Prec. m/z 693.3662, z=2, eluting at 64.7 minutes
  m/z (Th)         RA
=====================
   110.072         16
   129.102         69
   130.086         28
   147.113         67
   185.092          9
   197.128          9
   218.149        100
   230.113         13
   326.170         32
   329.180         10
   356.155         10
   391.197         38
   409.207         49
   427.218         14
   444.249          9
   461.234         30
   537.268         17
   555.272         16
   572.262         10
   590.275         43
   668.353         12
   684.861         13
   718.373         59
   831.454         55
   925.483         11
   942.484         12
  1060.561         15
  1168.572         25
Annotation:
- y1, 147.113
- y2, 218.149
- y4, 461.234
- y5, 590.275
- y6, 718.373
- y7, 831.454
- y9, 1060.561
- b3, 326.170
- b4, 427.218
- b5, 555.272
- b6, 668.353
- b10, 1168.572
- y1-H2O, 129.102
- y1-NH3, 130.086
- y3-H2O, 329.180
- y5-H2O, 572.262
- y8-NH3, 942.484
- b4-H2O, 409.207
- b5-H2O, 537.268
- a2, 197.128
- int TQ, 230.113
Sequence: (pyro)-QLTTQLKENEAK
P(correct): 99%
Monoisotopic mass: 1384.7198 Da
Precursor error: -1.4 ppm
Explained intensity: 87%
Organism: Saccharomyces cerevisiae
Observed mass: 1384.718 Da
Order not shown by the fragments: Q1-T3, N9-E10

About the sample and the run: Organism: Saccharomyces cerevisiae. Experimental condition: material: whole cell lysate, affinity pulldown eluate; medium: YPD; time: mid-exponential phase. Enzyme used for proteolysis: trypsin. The measurements were made on Q Exactive.